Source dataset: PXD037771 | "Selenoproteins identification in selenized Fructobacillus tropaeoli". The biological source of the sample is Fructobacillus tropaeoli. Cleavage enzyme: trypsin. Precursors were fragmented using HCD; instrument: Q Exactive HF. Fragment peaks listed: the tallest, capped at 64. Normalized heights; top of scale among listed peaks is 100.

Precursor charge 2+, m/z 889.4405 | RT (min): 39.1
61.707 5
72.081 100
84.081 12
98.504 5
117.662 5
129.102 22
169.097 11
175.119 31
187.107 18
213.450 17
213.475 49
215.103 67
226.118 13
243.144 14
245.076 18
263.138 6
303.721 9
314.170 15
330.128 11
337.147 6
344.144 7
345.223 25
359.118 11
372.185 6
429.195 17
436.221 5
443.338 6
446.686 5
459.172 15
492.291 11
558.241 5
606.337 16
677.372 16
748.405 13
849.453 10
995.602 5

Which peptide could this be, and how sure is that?
VDVDENKETAANFGIR
Assignment confidence: very high, 99%
Also possible: none

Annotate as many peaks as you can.
- 72.081: imm. V
- 215.103: b2
- 175.119: y1
- 345.223: y3
- 187.107: a2
- 245.076: int(DE)
- 429.195: b4
- 606.337: y5
- 677.372: y6
- 459.172: int(DVDE)
- 314.170: b3
- 243.144: int(NK)
- 748.405: y7
- 84.081: imm. K-NH3
- 330.128: int(DVD)
- 359.118: int(DEN)
- 492.291: y4
- 849.453: y8
- 344.144: int(VDE)
- 372.185: int(ENK)
- 558.241: b5

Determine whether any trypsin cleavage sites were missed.
Missed cleavages: 1; C-terminal to K7.

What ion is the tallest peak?
The m/z 72.081 peak is imm. V, meaning the immonium ion of valine.